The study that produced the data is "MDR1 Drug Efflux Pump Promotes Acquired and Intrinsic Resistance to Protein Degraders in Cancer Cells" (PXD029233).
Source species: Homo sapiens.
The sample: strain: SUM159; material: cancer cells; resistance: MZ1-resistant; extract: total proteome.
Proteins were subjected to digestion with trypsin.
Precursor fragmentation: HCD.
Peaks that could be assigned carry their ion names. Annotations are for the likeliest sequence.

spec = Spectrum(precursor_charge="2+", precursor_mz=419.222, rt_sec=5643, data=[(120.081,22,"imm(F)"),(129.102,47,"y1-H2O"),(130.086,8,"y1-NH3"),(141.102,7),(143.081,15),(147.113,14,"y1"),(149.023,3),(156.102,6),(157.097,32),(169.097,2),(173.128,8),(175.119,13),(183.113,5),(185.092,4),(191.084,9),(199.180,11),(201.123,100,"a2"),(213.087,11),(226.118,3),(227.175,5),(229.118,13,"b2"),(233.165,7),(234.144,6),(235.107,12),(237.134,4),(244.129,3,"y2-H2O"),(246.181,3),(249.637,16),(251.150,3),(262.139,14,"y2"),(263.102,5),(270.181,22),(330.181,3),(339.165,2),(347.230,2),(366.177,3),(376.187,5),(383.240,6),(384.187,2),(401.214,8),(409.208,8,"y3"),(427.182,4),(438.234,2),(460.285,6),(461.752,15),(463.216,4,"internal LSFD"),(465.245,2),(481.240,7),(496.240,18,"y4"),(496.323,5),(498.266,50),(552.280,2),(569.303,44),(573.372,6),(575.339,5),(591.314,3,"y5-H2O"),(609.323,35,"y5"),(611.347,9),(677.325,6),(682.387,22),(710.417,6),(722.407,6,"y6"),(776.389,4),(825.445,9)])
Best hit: DILSFDK [firm]
Modifications: none; Chemical formula: C38H60N8O13; Calculated mass: 836.4280 Da; Explained intensity: 40%; Bonds covered: 6 of 6; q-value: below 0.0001; Protein: Scaffold attachment factor B2 (SAFB2, Q14151); Location: 610-616
Probable second peptide in the scan: ISMPDVDLHVK, 3+, precursor 418.56. Ions: y2 246.181, y3 383.240, y4 496.323, y5 611.347, y6 710.417, y7 825.445